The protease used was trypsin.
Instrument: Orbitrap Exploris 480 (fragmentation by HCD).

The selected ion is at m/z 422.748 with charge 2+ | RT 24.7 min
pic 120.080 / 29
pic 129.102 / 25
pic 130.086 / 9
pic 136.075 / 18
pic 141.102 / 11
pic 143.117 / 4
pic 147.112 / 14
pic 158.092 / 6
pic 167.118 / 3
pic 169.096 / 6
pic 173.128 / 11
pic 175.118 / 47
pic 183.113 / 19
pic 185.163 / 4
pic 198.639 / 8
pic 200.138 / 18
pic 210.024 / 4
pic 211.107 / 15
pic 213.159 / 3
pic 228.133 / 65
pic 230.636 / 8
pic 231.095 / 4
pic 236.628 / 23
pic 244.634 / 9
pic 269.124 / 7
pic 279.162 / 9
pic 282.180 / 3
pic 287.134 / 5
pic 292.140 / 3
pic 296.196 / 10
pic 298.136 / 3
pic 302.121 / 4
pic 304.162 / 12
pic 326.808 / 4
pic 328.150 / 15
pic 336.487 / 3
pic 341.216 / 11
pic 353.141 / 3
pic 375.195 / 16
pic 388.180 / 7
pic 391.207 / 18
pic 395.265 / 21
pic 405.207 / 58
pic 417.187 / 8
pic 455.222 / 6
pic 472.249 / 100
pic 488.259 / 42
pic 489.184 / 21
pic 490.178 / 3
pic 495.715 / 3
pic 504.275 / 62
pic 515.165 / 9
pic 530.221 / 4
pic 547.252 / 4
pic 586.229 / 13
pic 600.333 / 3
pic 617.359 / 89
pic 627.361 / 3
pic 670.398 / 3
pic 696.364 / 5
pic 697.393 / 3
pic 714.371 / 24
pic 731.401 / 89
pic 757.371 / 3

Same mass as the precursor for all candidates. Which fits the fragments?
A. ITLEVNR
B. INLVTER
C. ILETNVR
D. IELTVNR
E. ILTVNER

Chosen: B (INLVTER). b and y ions with a match: 2 for A, 8 for B, 2 for C, 2 for D and 3 for E.

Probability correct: 99%
What each peak is:
* 617.359 = y5
* 731.401 = y6
* 228.133 = b2
* 504.275 = y4
* 405.207 = y3
* 175.118 = y1
* 714.371 = y6-NH3
* 200.138 = a2
* 211.107 = b2-NH3
* 304.162 = y2
* 341.216 = b3
* 388.180 = y3-NH3
* 158.092 = y1-NH3
* 287.134 = y2-NH3
* 185.163 = int LV-CO
* 231.095 = int TE
* 213.159 = int LV
* 600.333 = y5-NH3